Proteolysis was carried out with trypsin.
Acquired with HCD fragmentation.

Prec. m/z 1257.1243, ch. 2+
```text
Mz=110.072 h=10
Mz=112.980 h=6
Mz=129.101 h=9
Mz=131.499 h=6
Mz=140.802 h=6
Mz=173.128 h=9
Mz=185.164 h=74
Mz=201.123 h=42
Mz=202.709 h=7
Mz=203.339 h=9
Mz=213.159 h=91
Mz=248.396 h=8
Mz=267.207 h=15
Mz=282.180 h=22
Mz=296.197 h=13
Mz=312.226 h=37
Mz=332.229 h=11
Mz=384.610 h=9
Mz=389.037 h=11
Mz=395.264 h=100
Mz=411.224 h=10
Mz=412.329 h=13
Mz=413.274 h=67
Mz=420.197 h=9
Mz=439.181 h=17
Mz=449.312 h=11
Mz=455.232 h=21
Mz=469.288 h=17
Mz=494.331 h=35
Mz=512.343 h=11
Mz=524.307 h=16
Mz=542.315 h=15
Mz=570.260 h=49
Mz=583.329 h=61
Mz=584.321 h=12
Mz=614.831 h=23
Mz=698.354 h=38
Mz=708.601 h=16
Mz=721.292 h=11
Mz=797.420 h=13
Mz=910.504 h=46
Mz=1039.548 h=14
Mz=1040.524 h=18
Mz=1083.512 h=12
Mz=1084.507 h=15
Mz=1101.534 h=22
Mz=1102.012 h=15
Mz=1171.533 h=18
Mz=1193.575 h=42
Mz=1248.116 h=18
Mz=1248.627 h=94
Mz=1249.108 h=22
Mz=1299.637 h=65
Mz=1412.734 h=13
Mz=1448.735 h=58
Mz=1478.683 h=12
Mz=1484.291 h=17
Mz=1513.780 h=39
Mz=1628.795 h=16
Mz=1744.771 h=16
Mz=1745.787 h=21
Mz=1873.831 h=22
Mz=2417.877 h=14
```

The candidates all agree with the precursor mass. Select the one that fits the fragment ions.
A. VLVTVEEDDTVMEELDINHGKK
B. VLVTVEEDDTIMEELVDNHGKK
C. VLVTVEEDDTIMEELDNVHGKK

Chosen: B (VLVTVEEDDTIMEELVDNHGKK). b and y ion matches: 11 for A, 16 for B and 14 for C.

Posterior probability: 0.99
Fragment assignments: 110.072 imm H, 129.101 y1-H2O, 173.128 int VT-CO, 185.164 a2, 201.123 int VT, 213.159 b2, 312.226 b3, 332.229 y3, 395.264 b4-H2O, 413.274 b4, 469.288 y4, 494.331 b5-H2O, 512.343 b5, 583.329 y5, 698.354 y6, 797.420 y7, 910.504 y8, 1039.548 y9, 1083.512 b10-H2O, 1084.507 b10-H2O+i, 1101.534 b10, 1248.116 precursor-H2O(2+), 1248.627 precursor-NH3(2+), 1299.637 y11, 1412.734 y12, 1513.780 y13, 1628.795 y14